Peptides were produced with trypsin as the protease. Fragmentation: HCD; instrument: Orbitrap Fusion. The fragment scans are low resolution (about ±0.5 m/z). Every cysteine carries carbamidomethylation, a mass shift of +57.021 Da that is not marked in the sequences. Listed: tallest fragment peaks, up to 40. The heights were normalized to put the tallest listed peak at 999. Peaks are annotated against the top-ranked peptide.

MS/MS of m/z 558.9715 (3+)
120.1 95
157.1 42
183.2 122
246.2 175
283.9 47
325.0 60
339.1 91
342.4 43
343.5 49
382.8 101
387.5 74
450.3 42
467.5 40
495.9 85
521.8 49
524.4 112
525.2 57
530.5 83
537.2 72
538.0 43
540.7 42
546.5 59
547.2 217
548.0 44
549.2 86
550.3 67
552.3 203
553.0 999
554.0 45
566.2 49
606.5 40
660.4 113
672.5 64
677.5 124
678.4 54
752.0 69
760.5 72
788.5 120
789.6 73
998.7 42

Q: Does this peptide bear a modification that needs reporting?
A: Nope.

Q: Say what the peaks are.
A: 246.2 is y_2 +AR | 547.2 is y_4 +WD | 660.4 is y_5 +I | 788.5 is y_6 +Q | 998.7 is y_8 +PI | 450.3 is b_5 | 549.2 is b_6 +V | 677.5 is b_7 +Q | 339.1 is b_7 2+ | 157.1 is y_1-H2O | 553.0 is precursor-H2O 3+ | 678.4 is b_7 isotope | 789.6 is y_6 isotope

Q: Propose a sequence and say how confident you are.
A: APSPPVQPIQIWDAR, 0.99

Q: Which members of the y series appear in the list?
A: y2, y4, y5, y6 and y8.